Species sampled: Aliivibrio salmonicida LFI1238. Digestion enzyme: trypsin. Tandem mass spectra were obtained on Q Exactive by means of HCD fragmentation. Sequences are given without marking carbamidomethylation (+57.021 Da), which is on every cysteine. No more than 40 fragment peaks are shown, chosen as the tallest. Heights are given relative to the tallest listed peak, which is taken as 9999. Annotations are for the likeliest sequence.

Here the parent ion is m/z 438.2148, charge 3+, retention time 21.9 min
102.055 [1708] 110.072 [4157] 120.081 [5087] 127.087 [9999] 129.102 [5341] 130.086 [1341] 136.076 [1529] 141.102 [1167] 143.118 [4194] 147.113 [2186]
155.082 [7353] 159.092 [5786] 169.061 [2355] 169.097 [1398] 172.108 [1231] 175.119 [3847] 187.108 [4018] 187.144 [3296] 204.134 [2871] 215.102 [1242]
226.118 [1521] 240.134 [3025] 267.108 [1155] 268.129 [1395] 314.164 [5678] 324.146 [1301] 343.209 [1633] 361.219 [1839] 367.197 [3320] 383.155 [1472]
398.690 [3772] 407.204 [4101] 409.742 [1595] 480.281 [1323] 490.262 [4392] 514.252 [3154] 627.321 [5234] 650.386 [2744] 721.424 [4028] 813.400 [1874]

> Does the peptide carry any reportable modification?
Nope.

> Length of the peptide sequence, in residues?
Peptide length = 11 residues.

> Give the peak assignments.
a1	102.055
Imm-H	110.072
Imm-W	159.092
b2-H2O	169.061
int. SV-H2O	169.097
y3-H2O²⁺	172.108
y1	175.119
int. SV	187.108
int. VD	215.102
int. HE	267.108
b3-H2O	268.129
y5²⁺	314.164
int. WH	324.146
y3-H2O	343.209
y3	361.219
b4-H2O	383.155
y6-NH3²⁺	398.690
y6²⁺	407.204
y4	490.262
y8²⁺	514.252
y5	627.321
y6	813.400

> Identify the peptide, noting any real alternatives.
EGVDVWHESVR
Confidence: 99%

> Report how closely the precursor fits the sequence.
A theoretical m/z of 438.2142 puts the error at +1.4 ppm.

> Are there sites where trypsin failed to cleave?
None present.